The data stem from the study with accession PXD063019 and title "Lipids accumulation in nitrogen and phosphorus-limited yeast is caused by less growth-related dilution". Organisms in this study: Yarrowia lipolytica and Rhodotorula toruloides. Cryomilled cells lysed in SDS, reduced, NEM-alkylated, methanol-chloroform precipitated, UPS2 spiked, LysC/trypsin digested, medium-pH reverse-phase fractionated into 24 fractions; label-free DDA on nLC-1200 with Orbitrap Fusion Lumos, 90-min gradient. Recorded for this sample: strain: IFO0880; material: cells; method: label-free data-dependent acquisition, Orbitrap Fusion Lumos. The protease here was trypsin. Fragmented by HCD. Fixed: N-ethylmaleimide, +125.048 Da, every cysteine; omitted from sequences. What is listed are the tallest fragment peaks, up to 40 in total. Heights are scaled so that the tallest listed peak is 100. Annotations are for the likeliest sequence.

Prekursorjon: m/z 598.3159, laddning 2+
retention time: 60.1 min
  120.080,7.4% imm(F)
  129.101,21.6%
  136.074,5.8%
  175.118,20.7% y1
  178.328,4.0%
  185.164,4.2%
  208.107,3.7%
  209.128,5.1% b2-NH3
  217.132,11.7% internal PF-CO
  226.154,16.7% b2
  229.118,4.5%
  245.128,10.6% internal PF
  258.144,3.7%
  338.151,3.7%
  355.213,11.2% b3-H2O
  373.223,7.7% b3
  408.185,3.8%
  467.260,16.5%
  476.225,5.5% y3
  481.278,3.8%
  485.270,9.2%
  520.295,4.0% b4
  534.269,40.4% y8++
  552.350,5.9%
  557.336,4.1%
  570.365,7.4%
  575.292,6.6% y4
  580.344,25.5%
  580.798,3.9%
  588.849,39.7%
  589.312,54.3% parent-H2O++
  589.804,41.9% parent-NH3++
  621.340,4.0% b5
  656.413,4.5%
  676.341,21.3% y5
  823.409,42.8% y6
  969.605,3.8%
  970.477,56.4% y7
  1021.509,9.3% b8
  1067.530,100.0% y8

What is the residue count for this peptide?
9 residues.

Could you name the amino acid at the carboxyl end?
R, arginine.

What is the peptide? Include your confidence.
KPFFTVWDR
Probability correct: 99%
Alternative assignments: none

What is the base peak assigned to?
The peak at m/z 1067.530 comes from y8, that is, the last 8 residues (PFFTVWDR), charge 1+.

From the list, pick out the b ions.
b2, b3, b4, b5 and b8.

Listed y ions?
y1, y3, y4, y5, y6, y7 and y8.

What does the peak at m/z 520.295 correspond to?
Peak at m/z 520.295, assigned b4: the first 4 residues (KPFF), charge 1+.